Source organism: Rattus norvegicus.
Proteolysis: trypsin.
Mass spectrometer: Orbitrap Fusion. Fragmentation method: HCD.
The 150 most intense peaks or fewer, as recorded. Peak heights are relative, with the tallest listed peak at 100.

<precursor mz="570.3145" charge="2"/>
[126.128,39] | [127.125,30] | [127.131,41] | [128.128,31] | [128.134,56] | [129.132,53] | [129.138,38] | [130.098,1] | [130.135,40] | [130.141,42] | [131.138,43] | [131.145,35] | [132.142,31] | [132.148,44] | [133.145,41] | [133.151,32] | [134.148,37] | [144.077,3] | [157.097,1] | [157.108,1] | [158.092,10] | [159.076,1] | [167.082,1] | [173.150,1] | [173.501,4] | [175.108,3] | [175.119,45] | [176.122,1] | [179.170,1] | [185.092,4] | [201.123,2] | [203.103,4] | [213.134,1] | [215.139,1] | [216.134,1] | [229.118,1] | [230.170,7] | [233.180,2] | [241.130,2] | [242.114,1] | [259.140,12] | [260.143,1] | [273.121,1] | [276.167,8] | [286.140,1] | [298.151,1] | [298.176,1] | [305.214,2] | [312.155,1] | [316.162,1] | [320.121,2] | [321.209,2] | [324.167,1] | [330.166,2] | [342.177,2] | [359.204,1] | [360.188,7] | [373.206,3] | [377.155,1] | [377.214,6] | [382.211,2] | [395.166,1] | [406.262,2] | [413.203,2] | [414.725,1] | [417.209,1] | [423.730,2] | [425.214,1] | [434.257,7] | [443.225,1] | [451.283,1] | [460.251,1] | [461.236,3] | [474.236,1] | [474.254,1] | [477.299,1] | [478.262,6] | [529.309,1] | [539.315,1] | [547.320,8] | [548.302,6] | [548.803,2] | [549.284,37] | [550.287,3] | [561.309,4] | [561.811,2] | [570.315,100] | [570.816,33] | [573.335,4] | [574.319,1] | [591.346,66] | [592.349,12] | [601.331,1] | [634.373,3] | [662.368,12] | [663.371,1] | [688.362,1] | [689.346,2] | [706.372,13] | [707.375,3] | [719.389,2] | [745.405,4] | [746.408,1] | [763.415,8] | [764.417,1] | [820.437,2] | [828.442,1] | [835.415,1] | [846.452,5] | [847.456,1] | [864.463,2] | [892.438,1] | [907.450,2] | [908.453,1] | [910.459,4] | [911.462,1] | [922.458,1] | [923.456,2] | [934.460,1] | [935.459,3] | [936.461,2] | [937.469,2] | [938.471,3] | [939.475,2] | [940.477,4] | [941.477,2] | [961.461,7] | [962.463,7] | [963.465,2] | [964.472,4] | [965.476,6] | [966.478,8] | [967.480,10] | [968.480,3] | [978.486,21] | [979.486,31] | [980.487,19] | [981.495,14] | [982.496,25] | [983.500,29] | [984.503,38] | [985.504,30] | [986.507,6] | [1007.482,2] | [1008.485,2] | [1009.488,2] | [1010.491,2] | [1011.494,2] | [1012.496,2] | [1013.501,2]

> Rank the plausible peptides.
(tmtpro)-EDITTTR
Confidence: very high, 99%

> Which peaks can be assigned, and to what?
126.128: reporter; 127.125: reporter; 127.131: reporter; 128.128: reporter; 128.134: reporter; 129.132: reporter; 129.138: reporter; 130.135: reporter; 130.141: reporter; 131.138: reporter; 131.145: reporter; 132.142: reporter; 132.148: reporter; 133.145: reporter; 133.151: reporter; 134.148: reporter; 157.108: y1-18; 158.092: y1-17; 175.108: int TT-28; 175.119: y1; 176.122: y1 isotope; 185.092: int TT-18; 201.123: int DI-28; 203.103: int TT; 215.139: int IT; 229.118: int DI; 259.140: y2-17; 260.143: y2-17 isotope; 276.167: y2; 305.214: cleaved tag; 312.155: int DIT-18; 330.166: int DIT; 359.204: y3-18; 360.188: y3-17; 377.214: y3; 406.262: a1; 434.257: b1; 460.251: y4-18; 461.236: y4-17; 478.262: y4; 549.284: b2; 550.287: b2 isotope; 561.309: precursor-18^2+; 561.811: precursor-18^2+ isotope; 570.315: precursor^2+; 570.816: precursor^2+ isotope; 573.335: y5-18; 574.319: y5-17; 591.346: y5; 592.349: y5 isotope; 634.373: a3; 662.368: b3; 663.371: b3 isotope; 688.362: y6-18; 689.346: y6-17; 706.372: y6; 707.375: y6 isotope; 745.405: b4-18; 746.408: b4-18 isotope; 763.415: b4; 764.417: b4 isotope; 846.452: b5-18; 847.456: b5-18 isotope; 864.463: b5

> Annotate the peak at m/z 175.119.
mz=175.119; ion=y1; description=the last residue (R), charge 1+